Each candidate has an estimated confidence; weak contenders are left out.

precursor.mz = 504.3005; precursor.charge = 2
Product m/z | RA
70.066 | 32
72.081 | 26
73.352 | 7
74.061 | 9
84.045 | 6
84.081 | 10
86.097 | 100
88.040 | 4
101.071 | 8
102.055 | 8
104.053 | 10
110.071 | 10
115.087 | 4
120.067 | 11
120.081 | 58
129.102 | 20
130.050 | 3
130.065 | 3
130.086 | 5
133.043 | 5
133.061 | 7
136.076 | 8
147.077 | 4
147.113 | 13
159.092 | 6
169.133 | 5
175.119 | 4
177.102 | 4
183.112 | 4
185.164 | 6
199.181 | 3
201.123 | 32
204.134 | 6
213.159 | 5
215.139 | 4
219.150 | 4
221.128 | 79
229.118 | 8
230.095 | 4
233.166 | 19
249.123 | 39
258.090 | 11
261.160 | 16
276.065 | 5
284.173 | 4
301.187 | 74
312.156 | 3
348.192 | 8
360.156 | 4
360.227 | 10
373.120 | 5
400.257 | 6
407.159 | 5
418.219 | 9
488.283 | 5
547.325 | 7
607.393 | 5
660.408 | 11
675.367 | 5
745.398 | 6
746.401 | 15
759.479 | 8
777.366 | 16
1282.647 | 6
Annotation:
P immonium 70.07
V immonium 72.08
a1 74.06
K-17 immonium 84.08
L/I immonium 86.10
F immonium 120.08
y1-18 129.10
y1-17 130.09
y1 147.11
int. VL-28 185.16
y2 204.13
int. VL 213.16
a2 221.13
int. LF-28 233.17
b2 249.12
int. LF 261.16
y3 301.19
b3 348.19
int. FVL 360.23
y4 400.26
y5 547.33
y6 660.41
y7 759.48
Interpretation: TFVLFVPGK, probability 0.99
PTMs: none; Formula: C51H78N10O11; Calculated monoisotopic mass: 1006.5852 Da; Mass error: +1.3 ppm; Intensity explained: 67%; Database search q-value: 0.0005; Observed mass: 1006.586 Da

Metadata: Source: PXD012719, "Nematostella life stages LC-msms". Organism of origin: Nematostella vectensis. The protease used was trypsin. The spectra were recorded on Q Exactive. Fragments with a clear isotope pattern were recalculated as singly charged ions.